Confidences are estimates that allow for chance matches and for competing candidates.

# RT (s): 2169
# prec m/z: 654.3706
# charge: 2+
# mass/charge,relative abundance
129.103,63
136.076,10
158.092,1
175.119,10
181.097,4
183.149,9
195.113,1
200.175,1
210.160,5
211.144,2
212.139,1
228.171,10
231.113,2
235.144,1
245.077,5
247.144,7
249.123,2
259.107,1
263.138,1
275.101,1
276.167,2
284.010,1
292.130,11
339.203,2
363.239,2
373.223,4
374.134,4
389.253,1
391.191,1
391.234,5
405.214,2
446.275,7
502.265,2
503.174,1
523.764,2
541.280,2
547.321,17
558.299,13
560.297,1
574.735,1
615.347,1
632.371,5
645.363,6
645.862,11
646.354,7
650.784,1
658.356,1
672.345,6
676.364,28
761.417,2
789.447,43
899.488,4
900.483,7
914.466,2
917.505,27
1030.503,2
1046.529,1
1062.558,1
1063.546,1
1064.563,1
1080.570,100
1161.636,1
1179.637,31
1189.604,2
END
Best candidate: KVYQLETGLTR (prob. 99%)
Chemical formula: C58H98N16O18 | Share of listed intensity explained: 70% | Neutral mass: 1306.727 Da
Fragment ions: 175.119 y1 +R, 276.167 y2 +T, 389.253 y3 +L, 446.275 y4 +G, 547.321 y5 +T, 676.364 y6 +E, 789.447 y7 +L, 917.505 y8 +Q, 1080.570 y9 +Y, 1179.637 y10 +V, 228.171 b2 +KV, 391.234 b3 +Y, 761.417 b6 +QLE, 158.092 y1-NH3, 658.356 y6-H2O, 899.488 y8-H2O, 900.483 y8-NH3, 1062.558 y9-H2O, 1063.546 y9-NH3, 1161.636 y10-H2O, 210.160 b2-H2O, 211.144 b2-NH3, 373.223 b3-H2O, 502.265 b4-NH3, 615.347 b5-NH3, 200.175 a2, 363.239 a3, 645.363 precursor-H2O²⁺, 645.862 precursor-NH3²⁺, 235.144 internal VY-CO, 263.138 internal VY, 292.130 internal YQ, 405.214 internal YQL, 136.076 imm Y

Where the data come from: The sample originates from Homo sapiens. Fragmentation technique: HCD.